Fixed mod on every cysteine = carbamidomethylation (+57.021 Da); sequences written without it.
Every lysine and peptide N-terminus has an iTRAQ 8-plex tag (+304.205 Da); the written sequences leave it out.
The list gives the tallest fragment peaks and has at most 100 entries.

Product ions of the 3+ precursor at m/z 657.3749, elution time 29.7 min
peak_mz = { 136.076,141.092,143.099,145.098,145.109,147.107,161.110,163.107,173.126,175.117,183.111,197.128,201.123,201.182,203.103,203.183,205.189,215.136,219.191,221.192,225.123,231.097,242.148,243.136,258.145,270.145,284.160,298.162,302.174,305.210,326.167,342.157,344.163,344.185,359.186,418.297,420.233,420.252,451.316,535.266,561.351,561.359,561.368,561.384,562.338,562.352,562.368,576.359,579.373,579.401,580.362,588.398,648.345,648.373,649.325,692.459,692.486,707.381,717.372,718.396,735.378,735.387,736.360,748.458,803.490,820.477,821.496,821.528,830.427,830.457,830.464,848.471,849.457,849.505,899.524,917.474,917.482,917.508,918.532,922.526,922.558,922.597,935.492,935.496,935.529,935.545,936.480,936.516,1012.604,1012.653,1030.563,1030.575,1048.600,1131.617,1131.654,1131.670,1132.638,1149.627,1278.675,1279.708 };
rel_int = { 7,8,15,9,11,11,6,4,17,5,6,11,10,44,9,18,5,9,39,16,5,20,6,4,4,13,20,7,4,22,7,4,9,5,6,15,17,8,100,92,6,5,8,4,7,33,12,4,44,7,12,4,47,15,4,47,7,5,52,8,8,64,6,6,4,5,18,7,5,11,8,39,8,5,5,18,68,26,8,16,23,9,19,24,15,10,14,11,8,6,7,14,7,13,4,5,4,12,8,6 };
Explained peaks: 451.32 (y1 +K), 579.37 (y2 +Q), 692.46 (y3 +L), 821.50 (y4 +E), 922.56 (y5 +T), 420.23 (b1 +D), 535.27 (b2 +D), 648.35 (b3 +I), 735.39 (b4 +S), 848.47 (b5 +L), 935.50 (b6 +S), 1048.60 (b7 +I), 1149.63 (b8 +T), 1278.68 (b9 +E), 561.37 (y2-H2O), 562.35 (y2-NH3), 803.49 (y4-H2O), 717.37 (b4-H2O), 830.46 (b5-H2O), 917.48 (b6-H2O), 1030.58 (b7-H2O), 1131.62 (b8-H2O), 707.38 (a4), 173.13 (int(IS-CO)), 183.11 (int(IS-H2O)), 197.13 (int(IT-H2O)), 201.12 (int(IS)), 203.10 (int(TE-CO)), 215.14 (int(IT)), 231.10 (int(TE)), 242.15 (int(LQ)), 305.21 (whole tag)
Candidate sequences:
1) DDISLSITELQK (0.99)
PTMs: only the fixed ones
Elemental formula: C72[13C]14H148N20[15N]2O29
Theoretical neutral mass: 1969.1193 Da
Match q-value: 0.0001
Source protein: ATP synthase subunit gamma (Ahy_A10g047851, A0A445B3M2)
Precursor neutral mass: 1969.103 Da
Order taken from the database: none

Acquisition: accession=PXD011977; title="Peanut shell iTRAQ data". Sampled organism(s): Arachis hypogaea. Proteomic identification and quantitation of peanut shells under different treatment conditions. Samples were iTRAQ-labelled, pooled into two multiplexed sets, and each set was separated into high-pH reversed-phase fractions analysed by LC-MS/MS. Sample details: run type: fraction series; material: shell; extract: high-pH reversed-phase peptide fraction; itraq channels: mixed treatment conditions. Cleavage enzyme: trypsin. Recorded on TripleTOF 5600.